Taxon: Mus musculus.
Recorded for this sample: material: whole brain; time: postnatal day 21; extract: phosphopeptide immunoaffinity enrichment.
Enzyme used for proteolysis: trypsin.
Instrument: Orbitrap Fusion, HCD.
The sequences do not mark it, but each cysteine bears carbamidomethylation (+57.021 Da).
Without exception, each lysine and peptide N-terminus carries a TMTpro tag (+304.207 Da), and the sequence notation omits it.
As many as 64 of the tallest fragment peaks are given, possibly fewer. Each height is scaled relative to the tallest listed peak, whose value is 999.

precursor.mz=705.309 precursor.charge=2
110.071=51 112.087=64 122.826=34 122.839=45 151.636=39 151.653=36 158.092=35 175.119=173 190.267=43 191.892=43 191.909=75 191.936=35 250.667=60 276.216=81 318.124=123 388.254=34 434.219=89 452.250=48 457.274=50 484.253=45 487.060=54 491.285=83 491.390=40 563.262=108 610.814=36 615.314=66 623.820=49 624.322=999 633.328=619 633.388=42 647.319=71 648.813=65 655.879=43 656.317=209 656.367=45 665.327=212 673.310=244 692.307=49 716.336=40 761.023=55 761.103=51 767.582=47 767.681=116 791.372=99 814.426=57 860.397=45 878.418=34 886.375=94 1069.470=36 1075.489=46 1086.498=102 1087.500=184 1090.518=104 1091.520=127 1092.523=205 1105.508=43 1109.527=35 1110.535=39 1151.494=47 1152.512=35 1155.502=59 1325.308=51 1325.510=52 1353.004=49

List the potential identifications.
1) M(ox)S(ph)VEEVCR, confident

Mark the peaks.
112.087 (Imm-R-NH3), 158.092 (y1-NH3+), 175.119 (y1+), 318.124 (y2-NH3+), 434.219 (y3+), 452.250 (b1+), 563.262 (y4+), 656.317 (precursor-H3PO4++), 673.310 (precursor-CH4SO++), 692.307 (y5+), 791.372 (y6+), 860.397 (y7-H3PO4+), 878.418 (b5-H3PO4+), 1075.489 (b6+)

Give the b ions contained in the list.
b1 and b6.